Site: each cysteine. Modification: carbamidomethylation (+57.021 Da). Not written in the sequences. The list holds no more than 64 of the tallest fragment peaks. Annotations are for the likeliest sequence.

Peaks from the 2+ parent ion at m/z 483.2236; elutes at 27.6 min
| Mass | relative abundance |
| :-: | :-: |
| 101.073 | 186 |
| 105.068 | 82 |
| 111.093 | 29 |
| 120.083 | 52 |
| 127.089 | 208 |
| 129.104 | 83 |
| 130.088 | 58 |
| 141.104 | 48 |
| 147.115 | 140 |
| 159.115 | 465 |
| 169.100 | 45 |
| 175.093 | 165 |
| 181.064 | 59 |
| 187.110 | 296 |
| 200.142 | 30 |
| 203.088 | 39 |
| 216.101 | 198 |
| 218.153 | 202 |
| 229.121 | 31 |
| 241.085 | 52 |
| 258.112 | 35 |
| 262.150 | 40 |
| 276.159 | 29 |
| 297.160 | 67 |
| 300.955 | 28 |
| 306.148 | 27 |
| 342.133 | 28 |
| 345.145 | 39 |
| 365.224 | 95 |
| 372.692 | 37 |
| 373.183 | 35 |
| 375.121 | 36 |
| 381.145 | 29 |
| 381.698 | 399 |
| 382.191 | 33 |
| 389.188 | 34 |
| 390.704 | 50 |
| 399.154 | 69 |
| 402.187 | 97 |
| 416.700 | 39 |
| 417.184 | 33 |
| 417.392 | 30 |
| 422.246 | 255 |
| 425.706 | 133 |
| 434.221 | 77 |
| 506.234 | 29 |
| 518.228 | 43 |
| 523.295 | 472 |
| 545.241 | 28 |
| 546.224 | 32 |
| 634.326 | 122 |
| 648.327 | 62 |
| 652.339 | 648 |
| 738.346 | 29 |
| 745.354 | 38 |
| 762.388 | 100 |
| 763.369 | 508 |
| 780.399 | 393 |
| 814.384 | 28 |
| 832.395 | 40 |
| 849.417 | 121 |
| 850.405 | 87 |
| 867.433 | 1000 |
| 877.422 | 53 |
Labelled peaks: 147.12 [y1 +K], 276.16 [y2 +E], 648.33 [y6], 203.09 [b2 +AM], 130.09 [y1-NH3], 175.09 [a2]
ID: AMDSGDIEK, probability 90%
Calculated monoisotopic mass: 964.4172 Da
Error: +16.0 ppm
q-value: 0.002
Taxon: Carnobacterium maltaromaticum
Measured neutral mass: 964.433 Da
Stretches of unproven order: A1-M2, S4-I7

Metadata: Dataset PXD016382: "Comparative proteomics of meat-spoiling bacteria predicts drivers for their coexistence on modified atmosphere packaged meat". Experimental condition: material: bacterial cells; medium: meat simulation medium; time: exponential growth phase. Digestion protease: trypsin. Acquisition details: instrument Q Exactive HF-X, fragmentation HCD.